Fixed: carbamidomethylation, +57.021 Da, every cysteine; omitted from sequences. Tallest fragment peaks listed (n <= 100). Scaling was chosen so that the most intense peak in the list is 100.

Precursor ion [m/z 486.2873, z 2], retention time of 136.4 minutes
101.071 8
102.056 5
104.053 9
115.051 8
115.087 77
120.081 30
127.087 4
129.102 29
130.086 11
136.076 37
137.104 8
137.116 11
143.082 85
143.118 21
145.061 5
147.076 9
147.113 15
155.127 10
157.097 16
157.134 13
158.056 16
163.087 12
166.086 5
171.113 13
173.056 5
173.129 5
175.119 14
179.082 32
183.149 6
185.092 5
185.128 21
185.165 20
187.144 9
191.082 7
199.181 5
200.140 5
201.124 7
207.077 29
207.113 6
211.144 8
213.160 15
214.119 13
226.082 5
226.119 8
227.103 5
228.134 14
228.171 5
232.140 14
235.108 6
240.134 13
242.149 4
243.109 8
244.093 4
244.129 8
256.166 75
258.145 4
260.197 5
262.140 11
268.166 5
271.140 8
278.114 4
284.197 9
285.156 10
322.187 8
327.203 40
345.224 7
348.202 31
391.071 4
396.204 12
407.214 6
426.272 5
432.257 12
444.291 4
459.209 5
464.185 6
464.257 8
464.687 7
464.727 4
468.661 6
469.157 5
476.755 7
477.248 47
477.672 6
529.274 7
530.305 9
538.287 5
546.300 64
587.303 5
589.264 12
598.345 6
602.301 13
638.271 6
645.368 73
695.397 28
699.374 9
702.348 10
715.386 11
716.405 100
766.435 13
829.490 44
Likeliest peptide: (carb)-VLAVNSIGR (0.99)
PTMs: carbamylation on the N-terminus
Molecular formula: C41H74N14O13
Precursor mass error: +4.2 ppm
Bonds covered: 8 of 8
Source protein: Receptor-type tyrosine-protein phosphatase F (PTPRF, P10586)
Protein positions: 389-397
Species: Homo sapiens
Ion assignments: {"115.087": "a1", "143.082": "b1", "143.118": "AV-CO internal", "157.134": "LA-CO internal", "171.113": "AV internal", "173.129": "SI-CO internal", "175.119": "y1", "185.128": "LA internal", "201.124": "SI internal", "214.119": "VN internal", "228.171": "a2", "232.140": "y2", "240.134": "SIG-H2O internal", "256.166": "b2", "258.145": "SIG internal", "284.197": "LAV internal", "285.156": "AVN internal", "327.203": "b3", "345.224": "y3", "426.272": "b4", "432.257": "y4", "529.274": "y5-NH3", "546.300": "y5", "645.368": "y6", "699.374": "y7-NH3", "716.405": "y7", "829.490": "y8"}

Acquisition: The biological material was derived from Homo sapiens. Sample details: material: cells; strain: 143B.TK- and its rho0 derivative (mixed); method: SILAC labelling, Q Exactive; silac mix: rho0 cells versus parental 143B.TK- cells. Digestion of the proteins employed trypsin. Frag. method: HCD.